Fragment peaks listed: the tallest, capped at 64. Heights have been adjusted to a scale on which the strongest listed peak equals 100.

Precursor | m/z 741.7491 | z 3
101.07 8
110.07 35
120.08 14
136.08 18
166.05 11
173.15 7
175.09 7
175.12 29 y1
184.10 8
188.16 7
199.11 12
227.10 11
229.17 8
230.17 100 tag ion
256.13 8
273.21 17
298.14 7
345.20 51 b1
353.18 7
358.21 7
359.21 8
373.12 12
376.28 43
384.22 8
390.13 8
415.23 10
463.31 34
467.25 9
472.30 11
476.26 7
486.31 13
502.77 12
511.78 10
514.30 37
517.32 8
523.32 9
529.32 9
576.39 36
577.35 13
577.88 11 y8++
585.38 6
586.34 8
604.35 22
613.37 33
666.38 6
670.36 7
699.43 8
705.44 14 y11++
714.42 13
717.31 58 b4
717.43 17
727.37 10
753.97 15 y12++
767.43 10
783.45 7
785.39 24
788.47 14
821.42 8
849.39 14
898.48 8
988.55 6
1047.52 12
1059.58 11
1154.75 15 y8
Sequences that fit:
#1 [+229.1629]-DPC[+57.0215]DPPGTPEAIIVK[+229.1629]R 90%
Modifications: a TMT 6/10/11-plex tag on the N-terminus, carbamidomethylation on C3 and a TMT 6/10/11-plex tag on K15; Calculated monoisotopic mass: 2222.2135 Da; Mass error: +5.4 ppm; Explained intensity: 29%; Bonds covered: 5 of 15; Measured neutral mass: 2222.225 Da; Order not fixed by the main ion series: P2-D4, P6-T8, P9-K15

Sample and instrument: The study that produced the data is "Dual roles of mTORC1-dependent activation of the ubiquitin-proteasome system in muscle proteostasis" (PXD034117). Source species: Mus musculus. Experimental condition: material: skeletal muscle. The protein sample was treated with trypsin for digestion. The instrument was Q Exactive HF.